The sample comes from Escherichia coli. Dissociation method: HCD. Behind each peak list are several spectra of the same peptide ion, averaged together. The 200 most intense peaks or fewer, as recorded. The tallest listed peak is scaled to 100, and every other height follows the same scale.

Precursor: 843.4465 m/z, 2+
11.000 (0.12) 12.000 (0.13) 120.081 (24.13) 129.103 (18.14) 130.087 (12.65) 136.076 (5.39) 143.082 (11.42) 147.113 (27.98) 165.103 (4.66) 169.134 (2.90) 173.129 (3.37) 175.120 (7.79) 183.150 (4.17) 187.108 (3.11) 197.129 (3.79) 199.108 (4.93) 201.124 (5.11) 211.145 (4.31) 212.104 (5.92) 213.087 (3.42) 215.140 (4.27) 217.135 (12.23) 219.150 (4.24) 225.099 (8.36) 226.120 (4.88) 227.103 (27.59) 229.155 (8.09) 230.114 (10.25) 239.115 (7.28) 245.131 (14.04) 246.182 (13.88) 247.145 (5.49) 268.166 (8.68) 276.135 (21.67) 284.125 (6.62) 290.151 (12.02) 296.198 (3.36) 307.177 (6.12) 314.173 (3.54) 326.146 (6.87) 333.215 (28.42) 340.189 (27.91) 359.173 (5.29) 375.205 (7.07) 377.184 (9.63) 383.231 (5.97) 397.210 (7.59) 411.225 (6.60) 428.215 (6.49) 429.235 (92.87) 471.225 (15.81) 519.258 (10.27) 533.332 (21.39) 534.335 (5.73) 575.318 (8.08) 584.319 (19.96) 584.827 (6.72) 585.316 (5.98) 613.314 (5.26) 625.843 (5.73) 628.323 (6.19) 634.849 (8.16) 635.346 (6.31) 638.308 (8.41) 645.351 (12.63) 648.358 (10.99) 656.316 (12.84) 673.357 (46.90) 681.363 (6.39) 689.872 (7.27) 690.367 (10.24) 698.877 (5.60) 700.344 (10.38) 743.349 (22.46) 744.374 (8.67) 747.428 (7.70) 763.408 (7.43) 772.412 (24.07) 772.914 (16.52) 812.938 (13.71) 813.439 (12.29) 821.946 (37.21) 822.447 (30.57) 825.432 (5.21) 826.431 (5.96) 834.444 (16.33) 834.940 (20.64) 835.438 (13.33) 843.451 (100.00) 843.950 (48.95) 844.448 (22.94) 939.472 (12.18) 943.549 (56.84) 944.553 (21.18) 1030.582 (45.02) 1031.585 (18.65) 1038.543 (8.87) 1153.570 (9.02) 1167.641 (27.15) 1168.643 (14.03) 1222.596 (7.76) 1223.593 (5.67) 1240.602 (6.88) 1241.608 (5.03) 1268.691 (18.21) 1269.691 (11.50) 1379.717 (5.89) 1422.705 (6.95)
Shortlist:
1. [Carbamyl]-VFQTHSPVVDSISVK	secure, 99%
Modifications: carbamylation on the N-terminus; Calculated monoisotopic mass: 1684.8784 Da; Matched intensity: 67%; Bond coverage: 13 of 14; Source protein: Large ribosomal subunit protein bL19 (rplS, P0A7K6); Position in protein: 73-87; Protein's organism: Escherichia coli; Stretches of unproven order: P7-V8
Fragment assignments: 147.113 y1, 246.182 y2, 333.215 y3, 533.332 y5, 648.358 y6, 747.428 y7, 943.549 y9, 1030.582 y10, 1167.641 y11, 584.319 y11²⁺, 1268.691 y12, 634.849 y12²⁺, 698.877 y13²⁺, 772.412 y14²⁺, 143.082 b1, 290.151 b2, 519.258 b4, 656.316 b5, 743.349 b6, 939.472 b8, 1038.543 b9, 1153.570 b10, 1240.602 b11, 129.103 y1-H2O, 130.087 y1-NH3, 229.155 y2-NH3, 575.318 y11-H2O²⁺, 625.843 y12-H2O²⁺, 1379.717 y13-NH3, 689.872 y13-H2O²⁺, 690.367 y13-NH3²⁺, 763.408 y14-H2O²⁺, 638.308 b5-H2O, 1222.596 b11-H2O, 1422.705 b13-H2O, 628.323 a5, 834.444 prec-H2O²⁺, 834.940 prec-NH3²⁺, 843.451 prec²⁺, 169.134 internal-PV-CO, 173.129 internal-SI-CO, 187.108 internal-SV, 197.129 internal-PV, 201.124 internal-SI, 212.104 internal-QT-H2O, 225.099 internal-HS, 230.114 internal-QT, 239.115 internal-TH, 276.135 internal-FQ, 296.198 internal-PVV, 314.173 internal-VVD, 326.146 internal-THS, 359.173 internal-FQT-H2O, 377.184 internal-FQT, 383.231 internal-SPVV, 411.225 internal-PVVD, 120.081 immonium F, 534.335 y5 isotope, 584.827 y11²⁺ isotope, 635.346 y12²⁺ isotope, 772.914 y14²⁺ isotope, 835.438 prec-NH3²⁺ isotope, 843.950 prec²⁺ isotope, 844.448 prec²⁺ 2nd isotope, 944.553 y9 isotope, 1031.585 y10 isotope, 1168.643 y11 isotope, 1223.593 b11-H2O isotope, 1241.608 b11 isotope, 1269.691 y12 isotope